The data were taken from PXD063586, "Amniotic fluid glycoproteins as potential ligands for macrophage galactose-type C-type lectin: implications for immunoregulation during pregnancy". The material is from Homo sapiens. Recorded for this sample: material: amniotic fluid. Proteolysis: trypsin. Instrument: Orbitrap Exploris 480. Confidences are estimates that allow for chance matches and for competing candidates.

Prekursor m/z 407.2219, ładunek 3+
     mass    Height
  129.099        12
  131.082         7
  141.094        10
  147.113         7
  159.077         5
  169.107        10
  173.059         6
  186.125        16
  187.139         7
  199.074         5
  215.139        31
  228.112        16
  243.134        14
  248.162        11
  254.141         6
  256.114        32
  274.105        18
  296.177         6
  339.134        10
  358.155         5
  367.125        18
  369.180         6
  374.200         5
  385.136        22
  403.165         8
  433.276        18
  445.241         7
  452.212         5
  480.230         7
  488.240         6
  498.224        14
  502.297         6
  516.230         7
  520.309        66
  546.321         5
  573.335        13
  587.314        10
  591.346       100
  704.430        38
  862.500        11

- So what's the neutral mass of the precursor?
  1218.644 Da, obtained as 3 × (m/z − 1.00728).

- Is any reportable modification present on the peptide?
  Yes, namely carbamidomethylation on K9.

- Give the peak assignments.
  m/z 147.11: y1 +K
m/z 248.16: y2 +T
m/z 433.28: y3 +K[Carbamidomethyl]
m/z 520.31: y4 +S
m/z 591.35: y5 +A
m/z 296.18: y5²⁺
m/z 704.43: y6 +L
m/z 862.50: y8 +GT
m/z 243.13: b2 +IE
m/z 516.23: b5 +DGT
m/z 502.30: y4-H2O
m/z 573.34: y5-H2O
m/z 498.22: b5-H2O
m/z 215.14: a2
m/z 131.08: internal GT-CO
m/z 159.08: internal GT
m/z 274.11: internal DGT
m/z 374.20: internal SK[Carbamidomethyl]T
m/z 445.24: internal ASK[Carbamidomethyl]T

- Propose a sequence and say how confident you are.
  IEDGTLASK[Carbamidomethyl]TK
Confidence: highly likely, 90%

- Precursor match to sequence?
  Theoretical m/z 407.2225; mass error -1.4 ppm.

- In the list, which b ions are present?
  b2 and b5.

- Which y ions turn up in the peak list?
  y1, y2, y3, y4, y5, y6 and y8.